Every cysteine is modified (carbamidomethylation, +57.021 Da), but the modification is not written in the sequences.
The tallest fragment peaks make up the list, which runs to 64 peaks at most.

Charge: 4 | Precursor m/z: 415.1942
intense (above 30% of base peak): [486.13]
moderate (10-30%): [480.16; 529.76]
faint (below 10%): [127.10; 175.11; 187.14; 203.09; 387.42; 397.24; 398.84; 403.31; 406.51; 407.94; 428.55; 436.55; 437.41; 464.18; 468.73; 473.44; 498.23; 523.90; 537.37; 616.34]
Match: AMFDHTVNMIADHR
Confidence in the match: firm
Close rivals: nothing close
Modifications: none | Formula: C70H108N22O21S2 | Theoretical neutral mass: 1656.7501 Da | Explained intensity: 80% | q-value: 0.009 | Neutral mass: 1656.748 Da
Interpreted peaks:
486.13,y12+++
529.76,y13+++
480.16,y4-H2O or y12-H2O+++
616.34,b11++
203.09,b2
498.23,y4
398.84,y10+++

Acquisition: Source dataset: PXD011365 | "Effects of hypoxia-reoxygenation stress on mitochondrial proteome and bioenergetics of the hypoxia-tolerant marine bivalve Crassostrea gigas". The sample was obtained from Magallana gigas. Experimental condition: material: gill mitochondria; extract: phosphoprotein-enriched mitochondrial proteins. Proteins were proteolysed with trypsin. Low-resolution MS/MS; allow 0.5 m/z on fragment masses.